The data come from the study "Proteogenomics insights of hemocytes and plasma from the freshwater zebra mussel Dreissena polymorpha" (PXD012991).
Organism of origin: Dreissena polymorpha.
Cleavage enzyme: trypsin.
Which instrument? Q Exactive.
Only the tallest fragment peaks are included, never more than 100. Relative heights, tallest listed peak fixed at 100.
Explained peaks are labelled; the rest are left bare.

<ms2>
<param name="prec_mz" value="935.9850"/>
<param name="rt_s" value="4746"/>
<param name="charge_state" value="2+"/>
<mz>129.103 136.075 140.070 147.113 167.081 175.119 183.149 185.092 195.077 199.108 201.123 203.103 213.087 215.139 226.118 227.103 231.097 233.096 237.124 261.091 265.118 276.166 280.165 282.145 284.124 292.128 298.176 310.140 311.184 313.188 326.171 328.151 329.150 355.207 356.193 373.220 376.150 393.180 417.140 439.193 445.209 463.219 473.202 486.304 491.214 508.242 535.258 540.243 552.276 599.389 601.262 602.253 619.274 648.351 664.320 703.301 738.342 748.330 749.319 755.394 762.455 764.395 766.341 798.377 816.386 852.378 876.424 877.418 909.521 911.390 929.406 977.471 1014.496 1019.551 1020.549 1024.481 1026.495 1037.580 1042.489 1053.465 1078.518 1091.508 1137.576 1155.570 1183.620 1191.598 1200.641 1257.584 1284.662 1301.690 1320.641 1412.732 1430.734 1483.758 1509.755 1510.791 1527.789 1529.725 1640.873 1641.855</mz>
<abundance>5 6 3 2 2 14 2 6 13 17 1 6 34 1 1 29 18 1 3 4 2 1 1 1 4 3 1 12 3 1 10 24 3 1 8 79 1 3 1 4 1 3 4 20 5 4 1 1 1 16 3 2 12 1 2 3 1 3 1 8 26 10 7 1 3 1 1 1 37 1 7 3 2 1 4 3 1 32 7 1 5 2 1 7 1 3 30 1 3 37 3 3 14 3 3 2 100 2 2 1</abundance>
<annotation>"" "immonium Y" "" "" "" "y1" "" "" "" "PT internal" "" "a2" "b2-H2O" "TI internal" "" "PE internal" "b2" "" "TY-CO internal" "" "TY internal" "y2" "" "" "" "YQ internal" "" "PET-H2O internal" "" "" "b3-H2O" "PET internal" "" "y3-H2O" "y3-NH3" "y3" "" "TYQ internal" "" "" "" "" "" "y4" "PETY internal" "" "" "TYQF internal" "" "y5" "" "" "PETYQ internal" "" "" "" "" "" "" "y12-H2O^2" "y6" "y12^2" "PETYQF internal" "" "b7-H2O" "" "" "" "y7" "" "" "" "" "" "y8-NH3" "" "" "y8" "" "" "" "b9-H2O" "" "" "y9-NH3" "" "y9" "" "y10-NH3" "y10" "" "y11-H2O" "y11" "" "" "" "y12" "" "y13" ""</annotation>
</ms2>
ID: ETIPETYQFYLIPTR (very strong, 99%)
Mods: none; Monoisotopic mass: 1869.9513 Da; Explained intensity: 81%; Bonds covered: 13 of 14; From protein: Uncharacterized protein (DPMN_044579, A0A9D4HYY8); Protein positions: 89-103; Taxon: Dreissena polymorpha; Observed mass: 1869.955 Da; Residues the ladder does not order: E1-T2